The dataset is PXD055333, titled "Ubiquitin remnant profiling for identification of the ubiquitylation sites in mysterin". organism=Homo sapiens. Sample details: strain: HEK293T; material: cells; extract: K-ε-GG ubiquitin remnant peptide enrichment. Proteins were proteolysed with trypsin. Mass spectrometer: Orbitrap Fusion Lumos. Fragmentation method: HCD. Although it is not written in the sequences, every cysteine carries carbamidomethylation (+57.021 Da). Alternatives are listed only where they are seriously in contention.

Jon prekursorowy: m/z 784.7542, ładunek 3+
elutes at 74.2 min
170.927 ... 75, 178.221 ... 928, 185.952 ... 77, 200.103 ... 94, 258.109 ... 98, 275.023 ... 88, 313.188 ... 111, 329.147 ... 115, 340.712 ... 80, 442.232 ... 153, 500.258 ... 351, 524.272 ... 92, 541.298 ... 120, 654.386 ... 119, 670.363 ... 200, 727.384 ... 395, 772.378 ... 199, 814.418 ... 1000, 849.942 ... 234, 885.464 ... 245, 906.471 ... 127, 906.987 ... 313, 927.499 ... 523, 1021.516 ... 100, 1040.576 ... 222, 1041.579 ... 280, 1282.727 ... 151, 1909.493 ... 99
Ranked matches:
* LAQEVLGCQAK[GG]LLSGGLGGPNR	0.99
PTMs: a diglycine remnant of ubiquitin on K11 | Calculated mass: 2351.2380 Da | Precursor error: +1.2 ppm | Matched intensity: 67% | Bond coverage: 11 of 21 | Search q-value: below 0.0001 | Precursor neutral mass: 2351.241 Da
Assignments: 200.103 int. AQ, 258.109 int. QE, 313.188 b3, 329.147 int. AQE, 442.232 b4, 500.258 y5, 524.272 b5-NH3, 541.298 b5, 654.386 b6, 670.363 y7, 727.384 y8, 814.418 y9, 849.942 y16++, 906.471 y17++, 927.499 y10, 1040.576 y11, 1041.579 y11 iso1, 1282.727 y12